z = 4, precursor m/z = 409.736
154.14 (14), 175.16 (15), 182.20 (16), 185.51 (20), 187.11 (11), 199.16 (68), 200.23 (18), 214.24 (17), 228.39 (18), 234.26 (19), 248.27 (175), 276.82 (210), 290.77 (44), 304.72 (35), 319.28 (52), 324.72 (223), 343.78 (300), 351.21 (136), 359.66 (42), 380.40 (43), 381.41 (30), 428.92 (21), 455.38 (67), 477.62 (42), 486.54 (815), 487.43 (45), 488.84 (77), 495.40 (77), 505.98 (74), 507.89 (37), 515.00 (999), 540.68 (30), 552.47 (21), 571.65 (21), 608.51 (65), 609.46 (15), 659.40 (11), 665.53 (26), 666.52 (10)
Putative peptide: KATPPIPSK[Carbamidomethyl]PPGGFGK [0.30]
Peak annotations: {"351.21": "y3", "515.00": "y10++", "343.78": "y10+++", "571.65": "y11++", "495.40": "b5", "248.27": "b5++", "608.51": "b6", "276.82": "y8-NH3+++", "380.40": "b4-H2O", "609.46": "b6 isotope"}

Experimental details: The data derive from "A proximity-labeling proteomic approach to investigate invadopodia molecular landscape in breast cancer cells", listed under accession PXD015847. The specimen is from Homo sapiens. Sample details: strain: MDA-MB-231; material: cells; extract: avidin pulldown of biotinylated proteins. The peptides come from proteins digested with trypsin. Data were collected on LTQ Orbitrap Velos. Fragments were measured at unit resolution, so match them within 0.5 m/z.